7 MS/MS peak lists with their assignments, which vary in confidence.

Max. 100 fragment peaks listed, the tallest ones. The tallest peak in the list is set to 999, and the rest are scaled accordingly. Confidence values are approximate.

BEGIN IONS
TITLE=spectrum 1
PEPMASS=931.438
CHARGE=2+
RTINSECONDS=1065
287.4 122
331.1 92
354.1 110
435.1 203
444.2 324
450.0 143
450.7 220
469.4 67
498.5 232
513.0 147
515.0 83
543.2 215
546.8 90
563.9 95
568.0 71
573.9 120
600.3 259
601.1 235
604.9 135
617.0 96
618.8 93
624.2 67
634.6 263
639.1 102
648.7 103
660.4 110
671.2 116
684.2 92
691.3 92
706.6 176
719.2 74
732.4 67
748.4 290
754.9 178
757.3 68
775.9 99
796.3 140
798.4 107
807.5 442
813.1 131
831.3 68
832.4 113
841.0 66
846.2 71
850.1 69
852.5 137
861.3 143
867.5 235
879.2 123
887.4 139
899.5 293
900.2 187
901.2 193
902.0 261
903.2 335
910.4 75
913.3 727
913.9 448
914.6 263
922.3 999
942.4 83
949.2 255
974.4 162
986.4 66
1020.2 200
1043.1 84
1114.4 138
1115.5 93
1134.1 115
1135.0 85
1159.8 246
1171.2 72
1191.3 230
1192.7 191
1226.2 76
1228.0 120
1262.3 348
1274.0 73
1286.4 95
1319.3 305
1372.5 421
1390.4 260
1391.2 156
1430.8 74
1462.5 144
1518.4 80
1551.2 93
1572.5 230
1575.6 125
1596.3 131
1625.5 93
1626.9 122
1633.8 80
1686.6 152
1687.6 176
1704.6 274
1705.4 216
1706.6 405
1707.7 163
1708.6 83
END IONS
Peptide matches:
1) (+229.16)-GGGAAGAGGGGSGAGGGSGGSGGR (99%)
Modifications: a TMT 6/10/11-plex tag on the N-terminus
Chemical formula: C67[13C]4H117N28[15N]O30
Theoretical neutral mass: 1860.8626 Da
Source protein: Kelch domain-containing protein 10 (KLHDC10, Q6PID8)
Residues: 14-37
Neutral mass: 1860.861 Da
What each peak is:
mz,ion
691.3,y9
748.4,y10
1020.2,y14
568.0,y16²⁺
1191.3,y17
1262.3,y18
1319.3,y19
660.4,y19²⁺
1390.4,y20
1518.4,y22
1575.6,y23
543.2,b5
600.3,b6
671.2,b7
899.5,b11
986.4,b12
1114.4,b14
1372.5,b18
1687.6,b23
444.2,a4
757.3,a9
922.3,parent-H2O²⁺
1115.5,b14 isotope
1391.2,y20 isotope

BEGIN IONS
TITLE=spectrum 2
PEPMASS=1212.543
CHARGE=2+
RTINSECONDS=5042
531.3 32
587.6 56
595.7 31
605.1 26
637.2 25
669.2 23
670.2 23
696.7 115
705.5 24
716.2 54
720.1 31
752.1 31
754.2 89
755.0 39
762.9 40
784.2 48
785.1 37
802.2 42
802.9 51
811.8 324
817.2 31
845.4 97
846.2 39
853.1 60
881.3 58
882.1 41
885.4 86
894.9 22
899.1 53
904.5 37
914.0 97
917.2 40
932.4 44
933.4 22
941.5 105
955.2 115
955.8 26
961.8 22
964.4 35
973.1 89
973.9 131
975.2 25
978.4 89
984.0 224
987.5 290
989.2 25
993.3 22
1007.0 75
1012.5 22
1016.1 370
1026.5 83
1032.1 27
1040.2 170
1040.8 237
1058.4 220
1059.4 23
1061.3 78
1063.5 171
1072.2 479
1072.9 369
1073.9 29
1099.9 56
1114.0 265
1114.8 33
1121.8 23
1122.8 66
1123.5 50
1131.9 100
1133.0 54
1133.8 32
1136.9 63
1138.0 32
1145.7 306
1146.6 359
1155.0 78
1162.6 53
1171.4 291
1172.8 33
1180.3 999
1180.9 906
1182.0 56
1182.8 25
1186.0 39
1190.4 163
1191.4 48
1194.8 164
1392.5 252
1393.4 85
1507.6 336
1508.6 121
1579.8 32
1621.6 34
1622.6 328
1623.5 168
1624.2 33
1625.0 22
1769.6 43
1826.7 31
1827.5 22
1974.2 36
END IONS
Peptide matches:
1) (+229.16)-K(+229.16)EESEESDDDM(+15.99)GFGLFD (99%)
Modifications: a TMT 6/10/11-plex tag on the N-terminus, a TMT 6/10/11-plex tag on K1 and oxidation on M11
Chemical formula: C97[13C]8H156N20[15N]2O41S
Theoretical neutral mass: 2423.0728 Da
Neutral mass: 2423.071 Da
What each peak is:
mz,ion
802.2,y7
917.2,y8
716.2,b2
845.4,b3
932.4,b4
1061.3,b5
1190.4,b6
1392.5,b8
696.7,b8²⁺
1507.6,b9
754.2,b9²⁺
1622.6,b10
811.8,b10²⁺
1769.6,b11
885.4,b11²⁺
1826.7,b12
914.0,b12²⁺
987.5,b13²⁺
1016.1,b14²⁺
1072.2,b15²⁺
1145.7,b16²⁺
637.2,y6-H2O
784.2,y7-H2O
899.1,y8-H2O
817.2,a3
904.5,a4
846.2,b3 isotope
933.4,b4 isotope
1191.4,b6 isotope
1393.4,b8 isotope
1508.6,b9 isotope
1623.5,b10 isotope
1827.5,b12 isotope

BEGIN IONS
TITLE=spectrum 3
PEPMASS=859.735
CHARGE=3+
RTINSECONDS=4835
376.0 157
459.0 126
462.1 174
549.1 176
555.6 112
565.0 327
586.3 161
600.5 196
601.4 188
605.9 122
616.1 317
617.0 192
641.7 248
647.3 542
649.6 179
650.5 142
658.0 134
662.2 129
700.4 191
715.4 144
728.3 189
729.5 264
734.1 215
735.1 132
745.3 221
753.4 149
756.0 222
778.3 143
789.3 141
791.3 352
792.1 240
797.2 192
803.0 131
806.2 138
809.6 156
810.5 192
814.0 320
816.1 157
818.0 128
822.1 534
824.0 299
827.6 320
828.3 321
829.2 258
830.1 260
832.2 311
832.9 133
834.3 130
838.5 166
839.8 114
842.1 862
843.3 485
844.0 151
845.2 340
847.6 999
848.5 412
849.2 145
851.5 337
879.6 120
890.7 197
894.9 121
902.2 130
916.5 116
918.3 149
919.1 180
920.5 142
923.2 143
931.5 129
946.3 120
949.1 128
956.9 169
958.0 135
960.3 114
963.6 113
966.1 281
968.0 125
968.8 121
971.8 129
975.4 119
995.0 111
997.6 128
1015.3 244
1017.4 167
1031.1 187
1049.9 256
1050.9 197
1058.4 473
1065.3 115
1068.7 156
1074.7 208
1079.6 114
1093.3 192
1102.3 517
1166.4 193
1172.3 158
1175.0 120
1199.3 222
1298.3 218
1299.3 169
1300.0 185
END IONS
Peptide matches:
1) (+229.16)-AEWPETQGAVTEEEGSGQSEAR (99%)
Modifications: a TMT 6/10/11-plex tag on the N-terminus
Chemical formula: C104[13C]4H166N29[15N]O43
Theoretical neutral mass: 2576.1830 Da
Source protein: Ras and Rab interactor 1 (RIN1, Q13671)
Residues: 704-725
Neutral mass: 2576.183 Da
What each peak is:
mz,ion
462.1,y4
647.3,y6
791.3,y8
920.5,y9
818.0,y16²⁺
1074.7,y20²⁺
616.1,b3
842.1,b5
700.4,b11²⁺
966.1,b16²⁺
1058.4,b18²⁺
1102.3,b19²⁺
1166.4,b20²⁺

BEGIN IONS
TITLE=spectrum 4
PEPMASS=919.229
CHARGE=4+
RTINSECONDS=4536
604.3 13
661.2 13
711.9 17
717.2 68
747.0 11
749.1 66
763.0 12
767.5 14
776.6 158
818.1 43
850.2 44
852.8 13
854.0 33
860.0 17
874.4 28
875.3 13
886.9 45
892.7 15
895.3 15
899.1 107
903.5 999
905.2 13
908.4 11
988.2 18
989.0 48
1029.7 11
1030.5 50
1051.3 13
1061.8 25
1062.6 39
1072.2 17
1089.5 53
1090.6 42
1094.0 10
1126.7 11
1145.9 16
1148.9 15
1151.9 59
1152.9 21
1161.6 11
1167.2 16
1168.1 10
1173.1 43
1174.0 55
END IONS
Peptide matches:
1) (+229.16)-TELNYK(+229.16)NTEPVLDSDGSYFM(+15.99)YSK(+229.16)LR (99%)
Modifications: a TMT 6/10/11-plex tag on the N-terminus, a TMT 6/10/11-plex tag on K6, oxidation on M20 and a TMT 6/10/11-plex tag on K23
Chemical formula: C156[13C]12H260N35[15N]3O51S
Theoretical neutral mass: 3672.8954 Da
Neutral mass: 3672.887 Da
What each peak is:
mz,ion
749.1,y10²⁺
850.2,y12²⁺
776.6,b9²⁺
1089.5,b15²⁺

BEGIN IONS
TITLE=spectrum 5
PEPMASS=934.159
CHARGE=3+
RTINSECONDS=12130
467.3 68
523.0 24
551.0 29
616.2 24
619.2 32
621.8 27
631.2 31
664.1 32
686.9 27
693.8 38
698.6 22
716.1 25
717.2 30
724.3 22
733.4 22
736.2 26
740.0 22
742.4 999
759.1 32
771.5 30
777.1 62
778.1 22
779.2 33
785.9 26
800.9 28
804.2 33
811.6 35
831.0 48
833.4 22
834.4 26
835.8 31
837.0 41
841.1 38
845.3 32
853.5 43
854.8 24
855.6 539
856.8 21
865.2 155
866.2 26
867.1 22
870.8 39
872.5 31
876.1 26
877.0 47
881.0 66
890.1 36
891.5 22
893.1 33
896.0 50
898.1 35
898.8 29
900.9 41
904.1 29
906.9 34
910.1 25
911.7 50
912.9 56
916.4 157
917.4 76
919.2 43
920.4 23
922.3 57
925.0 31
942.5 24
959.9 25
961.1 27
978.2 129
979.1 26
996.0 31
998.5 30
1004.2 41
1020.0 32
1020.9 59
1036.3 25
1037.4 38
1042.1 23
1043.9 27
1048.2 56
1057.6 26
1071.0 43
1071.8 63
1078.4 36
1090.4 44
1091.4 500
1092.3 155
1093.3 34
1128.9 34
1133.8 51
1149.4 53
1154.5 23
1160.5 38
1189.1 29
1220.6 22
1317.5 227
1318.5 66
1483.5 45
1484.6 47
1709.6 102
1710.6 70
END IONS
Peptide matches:
1) (+229.16)-DFPFELIPEPPEGGLPGPWALHR (90%)
Modifications: a TMT 6/10/11-plex tag on the N-terminus
Chemical formula: C131[13C]4H195N30[15N]O34
Theoretical neutral mass: 2799.4587 Da
Source protein: N-terminal kinase-like protein (SCYL1, Q96KG9)
Residues: 11-33
Neutral mass: 2799.455 Da
What each peak is:
mz,ion
779.2,y6
1160.5,y11
693.8,y13²⁺
1483.5,y14
742.4,y14²⁺
1709.6,y16
855.6,y16²⁺
736.2,b4
865.2,b5
978.2,b6
1091.4,b7
1317.5,b9
916.4,y8-NH3
866.2,b5 isotope
917.4,y8-NH3 isotope
979.1,b6 isotope
1092.3,b7 isotope
1318.5,b9 isotope
1484.6,y14 isotope
1710.6,y16 isotope

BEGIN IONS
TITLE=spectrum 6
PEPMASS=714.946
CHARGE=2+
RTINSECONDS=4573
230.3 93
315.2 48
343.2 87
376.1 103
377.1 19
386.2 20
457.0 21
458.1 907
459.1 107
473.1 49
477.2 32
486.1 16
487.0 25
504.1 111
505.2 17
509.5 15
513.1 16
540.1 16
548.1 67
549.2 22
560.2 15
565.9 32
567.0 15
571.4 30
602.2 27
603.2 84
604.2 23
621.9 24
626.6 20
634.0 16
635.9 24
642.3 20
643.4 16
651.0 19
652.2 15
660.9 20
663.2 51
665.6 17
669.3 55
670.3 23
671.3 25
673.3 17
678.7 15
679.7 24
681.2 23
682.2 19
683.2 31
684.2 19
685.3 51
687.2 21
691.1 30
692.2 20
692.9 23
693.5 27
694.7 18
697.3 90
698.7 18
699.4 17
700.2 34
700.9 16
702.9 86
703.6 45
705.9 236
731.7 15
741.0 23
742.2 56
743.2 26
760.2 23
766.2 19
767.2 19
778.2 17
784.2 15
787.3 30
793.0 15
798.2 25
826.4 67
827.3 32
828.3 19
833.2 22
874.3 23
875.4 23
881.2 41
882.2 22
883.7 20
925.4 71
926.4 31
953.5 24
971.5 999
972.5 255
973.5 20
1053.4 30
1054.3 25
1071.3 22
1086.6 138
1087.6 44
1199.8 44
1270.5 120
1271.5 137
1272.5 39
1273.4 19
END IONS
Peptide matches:
1) (+229.16)-IDPSALVQK(+229.16) (75%)
Neutral mass: 1427.877 Da
What each peak is:
mz,ion
376.1,y1
504.1,y2
603.2,y3
971.5,y7
1086.6,y8
343.2,b1
458.1,b2
642.3,b4
826.4,b6
925.4,b7
953.5,y7-H2O
315.2,a1
685.3,a5
705.9,parent-H2O²⁺
377.1,y1 isotope
459.1,b2 isotope
505.2,y2 isotope
604.2,y3 isotope
827.3,b6 isotope
926.4,b7 isotope
972.5,y7 isotope
1087.6,y8 isotope

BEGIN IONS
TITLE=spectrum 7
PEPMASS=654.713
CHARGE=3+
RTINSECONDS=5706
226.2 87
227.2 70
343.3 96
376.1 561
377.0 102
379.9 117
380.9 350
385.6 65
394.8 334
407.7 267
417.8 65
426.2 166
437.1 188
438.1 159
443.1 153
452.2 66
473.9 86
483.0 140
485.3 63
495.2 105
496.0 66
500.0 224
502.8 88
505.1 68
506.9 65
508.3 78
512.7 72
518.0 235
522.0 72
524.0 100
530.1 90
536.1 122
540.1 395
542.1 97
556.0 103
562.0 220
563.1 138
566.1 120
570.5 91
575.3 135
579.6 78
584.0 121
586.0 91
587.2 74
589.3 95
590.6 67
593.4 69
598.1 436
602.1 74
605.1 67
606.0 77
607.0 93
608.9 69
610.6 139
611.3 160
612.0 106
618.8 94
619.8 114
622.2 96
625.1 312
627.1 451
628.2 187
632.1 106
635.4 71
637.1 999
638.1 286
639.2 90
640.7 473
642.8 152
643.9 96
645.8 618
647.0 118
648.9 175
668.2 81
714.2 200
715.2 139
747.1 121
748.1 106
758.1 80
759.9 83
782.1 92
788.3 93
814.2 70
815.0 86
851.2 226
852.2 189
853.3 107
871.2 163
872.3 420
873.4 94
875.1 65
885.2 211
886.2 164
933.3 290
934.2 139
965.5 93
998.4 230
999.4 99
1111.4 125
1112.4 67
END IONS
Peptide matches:
1) (+229.16)-ENIVEAIIHSPELIR (65%)
Neutral mass: 1961.117 Da
What each peak is:
mz,ion
530.1,y4
627.1,y5
714.2,y6
851.2,y7
426.2,y7²⁺
814.2,b5
885.2,b6
998.4,b7
1111.4,b8
625.1,b9²⁺
668.2,b10²⁺ or b4-NH3
628.2,y5 isotope
999.4,b7 isotope
1112.4,b8 isotope

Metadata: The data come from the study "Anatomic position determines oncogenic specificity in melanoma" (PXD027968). The sample originates from Homo sapiens. The study asks why CRKL amplification drives acral melanoma and identifies CRKL interaction partners by immunoprecipitation mass spectrometry. A melanoma cell line overexpressing V5-tagged CRKL was compared with one overexpressing untagged CRKL, with anti-V5 pull-downs in replicates combined into one TMT11-plex set. Sample details: strain: WM3918; material: melanoma cells; genotype: CRKL overexpression; extract: anti-V5 immunoprecipitation; multiplexed groups: V5-tagged CRKL bait (6 replicates) and untagged CRKL control (5 replicates). Protease for the digest: trypsin. The measurements used Orbitrap Fusion Lumos as the mass spectrometer and CID for fragmentation. Expect fragment mass errors of up to 0.5 m/z.